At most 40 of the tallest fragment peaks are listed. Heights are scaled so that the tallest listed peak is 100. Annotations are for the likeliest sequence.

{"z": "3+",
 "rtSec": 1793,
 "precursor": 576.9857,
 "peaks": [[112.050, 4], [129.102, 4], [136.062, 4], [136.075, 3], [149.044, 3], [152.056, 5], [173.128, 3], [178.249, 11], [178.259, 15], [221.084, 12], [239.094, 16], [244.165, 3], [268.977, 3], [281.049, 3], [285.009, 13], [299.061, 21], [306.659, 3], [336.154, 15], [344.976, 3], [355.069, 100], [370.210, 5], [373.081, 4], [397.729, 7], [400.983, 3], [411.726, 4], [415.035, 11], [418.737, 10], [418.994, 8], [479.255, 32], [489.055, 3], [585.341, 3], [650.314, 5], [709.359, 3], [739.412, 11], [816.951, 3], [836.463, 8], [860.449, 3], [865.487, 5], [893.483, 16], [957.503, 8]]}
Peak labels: 129.102 -> y1-H2O, 244.165 -> y2, 306.659 -> b6(2+), 370.210 -> y7(2+), 411.726 -> b8(2+), 418.737 -> y8(2+), 585.341 -> y5, 709.359 -> b7, 739.412 -> y7, 836.463 -> y8, 865.487 -> a9, 893.483 -> b9
Match: PATARDPIAPPGPPFPK
Estimated confidence: good, 90%
Other candidates: none close
Formula: C81H125N21O21
Calculated monoisotopic mass: 1727.9359 Da
Precursor error: -0.4 ppm
Intensity explained: 19%
Bond coverage: 7 of 16
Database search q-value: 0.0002
From protein: Titin (TTN, Q8WZ42)
Residues: 17339-17355
Observed mass: 1727.935 Da
Order not fixed by the main ion series: P1-D6, P11-G12, P13-F15, P16-K17

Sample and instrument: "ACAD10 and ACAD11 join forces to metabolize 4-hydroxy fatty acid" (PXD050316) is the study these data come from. The sample under study is from Homo sapiens. Conditions of this sample: material: cell lysate affinity pull-down; extract: anti-HA pull-down. Enzymatic digestion was performed using trypsin. Fragmentation: HCD; instrument: Orbitrap Fusion Lumos.